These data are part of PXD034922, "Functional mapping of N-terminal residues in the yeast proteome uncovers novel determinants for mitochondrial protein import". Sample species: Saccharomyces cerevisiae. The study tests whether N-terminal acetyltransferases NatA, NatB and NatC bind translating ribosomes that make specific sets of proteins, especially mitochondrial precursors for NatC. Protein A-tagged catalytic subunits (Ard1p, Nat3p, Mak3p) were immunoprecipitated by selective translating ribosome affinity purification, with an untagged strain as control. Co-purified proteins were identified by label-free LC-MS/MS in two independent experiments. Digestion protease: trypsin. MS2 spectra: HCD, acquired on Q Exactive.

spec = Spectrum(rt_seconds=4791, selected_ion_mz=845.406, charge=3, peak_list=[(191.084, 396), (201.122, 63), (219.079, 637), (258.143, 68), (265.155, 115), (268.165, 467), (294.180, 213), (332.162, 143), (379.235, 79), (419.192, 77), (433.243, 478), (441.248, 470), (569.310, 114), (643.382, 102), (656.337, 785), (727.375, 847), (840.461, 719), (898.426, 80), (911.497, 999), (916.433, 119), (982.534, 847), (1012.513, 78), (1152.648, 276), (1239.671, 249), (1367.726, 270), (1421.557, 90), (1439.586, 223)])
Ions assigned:
294.18,y(2)+
441.25,y(3)+
569.31,y(4)+
656.34,y(5)+
727.38,y(6)+
840.46,y(7)+
911.50,y(8)+
982.53,y(9)+
1152.65,y(11)+
1239.67,y(12)+
1367.73,y(14)+
219.08,b(2)+
332.16,b(3)+
419.19,b(4)+
1439.59,b(17)+
191.08,a(2)+
201.12,internal LS
258.14,internal LSG
Suggested sequence: SMLSGSGGGSQSMGASGLAALASQFFK
How sure: 0.99
Other candidates: nothing close
Modifications: none | Molecular formula: C107H172N30O37S2 | Calculated mass: 2533.1941 Da | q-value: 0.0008 | Precursor neutral mass: 2533.196 Da